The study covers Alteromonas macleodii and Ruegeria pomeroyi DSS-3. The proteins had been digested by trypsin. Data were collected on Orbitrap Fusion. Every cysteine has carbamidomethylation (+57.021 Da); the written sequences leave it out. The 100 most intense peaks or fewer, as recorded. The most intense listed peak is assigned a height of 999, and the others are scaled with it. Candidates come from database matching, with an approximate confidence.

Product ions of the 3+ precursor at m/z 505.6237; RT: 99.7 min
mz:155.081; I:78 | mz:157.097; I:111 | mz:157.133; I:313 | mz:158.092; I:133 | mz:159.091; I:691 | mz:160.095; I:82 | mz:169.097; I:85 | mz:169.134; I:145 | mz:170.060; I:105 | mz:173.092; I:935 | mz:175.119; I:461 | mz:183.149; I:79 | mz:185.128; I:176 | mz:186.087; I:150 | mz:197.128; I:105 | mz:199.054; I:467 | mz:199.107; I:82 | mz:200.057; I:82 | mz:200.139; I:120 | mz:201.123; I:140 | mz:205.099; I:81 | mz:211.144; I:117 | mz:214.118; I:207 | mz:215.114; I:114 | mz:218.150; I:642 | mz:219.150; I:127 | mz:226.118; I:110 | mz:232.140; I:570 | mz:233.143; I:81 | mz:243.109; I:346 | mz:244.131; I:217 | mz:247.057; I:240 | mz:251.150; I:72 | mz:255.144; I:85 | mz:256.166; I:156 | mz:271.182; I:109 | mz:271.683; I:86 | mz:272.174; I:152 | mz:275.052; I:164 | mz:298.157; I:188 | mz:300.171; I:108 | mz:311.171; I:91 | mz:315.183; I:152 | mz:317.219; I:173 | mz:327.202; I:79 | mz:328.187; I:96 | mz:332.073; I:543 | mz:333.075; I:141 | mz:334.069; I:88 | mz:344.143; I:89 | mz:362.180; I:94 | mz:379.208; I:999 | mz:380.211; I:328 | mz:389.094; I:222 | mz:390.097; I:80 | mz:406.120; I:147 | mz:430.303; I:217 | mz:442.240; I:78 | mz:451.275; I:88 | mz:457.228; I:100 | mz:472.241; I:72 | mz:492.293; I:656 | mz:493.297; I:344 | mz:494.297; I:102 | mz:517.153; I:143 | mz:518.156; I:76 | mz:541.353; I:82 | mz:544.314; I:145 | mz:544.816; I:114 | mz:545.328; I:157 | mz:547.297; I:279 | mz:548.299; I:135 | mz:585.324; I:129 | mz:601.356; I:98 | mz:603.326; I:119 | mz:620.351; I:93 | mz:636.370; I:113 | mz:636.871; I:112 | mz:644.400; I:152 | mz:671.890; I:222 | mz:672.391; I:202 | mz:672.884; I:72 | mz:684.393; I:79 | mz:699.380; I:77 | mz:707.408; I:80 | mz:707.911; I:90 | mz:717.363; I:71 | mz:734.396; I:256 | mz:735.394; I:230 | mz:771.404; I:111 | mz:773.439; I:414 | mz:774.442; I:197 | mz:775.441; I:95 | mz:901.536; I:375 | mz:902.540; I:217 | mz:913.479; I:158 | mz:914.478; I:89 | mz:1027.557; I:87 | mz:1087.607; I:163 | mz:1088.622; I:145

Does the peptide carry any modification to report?
None to report.

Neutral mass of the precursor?
With 1.00728 as the proton mass, (m/z − 1.00728) × 3 = 1513.849 Da.

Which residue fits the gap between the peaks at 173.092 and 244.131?
Difference 71.039, in line with alanine (A) (residue mass 71.037).

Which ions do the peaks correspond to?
{"218.15": "y2 +AK", "317.22": "y3 +V", "430.30": "y4 +I", "545.33": "y5 +D", "644.40": "y6 +V", "773.44": "y7 +E", "901.54": "y8 +K", "451.28": "y8++", "1087.61": "y9 +W", "544.31": "y9++", "636.37": "y11++ +AL", "671.89": "y12++ +A", "707.41": "y13++ +A", "173.09": "b2 +TA", "244.13": "b3 +A", "200.14": "y2-H2O", "201.12": "y2-NH3", "155.08": "b2-H2O", "226.12": "b3-H2O", "214.12": "internal AAA", "256.17": "internal AAL", "327.20": "internal AAAL", "328.19": "internal VDI", "344.14": "internal EVD", "457.23": "internal EVDI", "472.24": "internal KEVD", "159.09": "W immonium", "160.10": "W immonium M+1", "544.82": "y9++ M+1", "636.87": "y11++ M+1", "672.39": "y12++ M+1", "707.91": "y13++ M+1", "774.44": "y7 M+1", "775.44": "y7 M+2", "902.54": "y8 M+1"}

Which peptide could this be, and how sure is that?
TAAALWKEVDIVAK
ID confidence: confident, 99%
Other contenders: -

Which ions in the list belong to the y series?
y2, y3, y4, y5, y6, y7, y8, y9, y11, y12 and y13.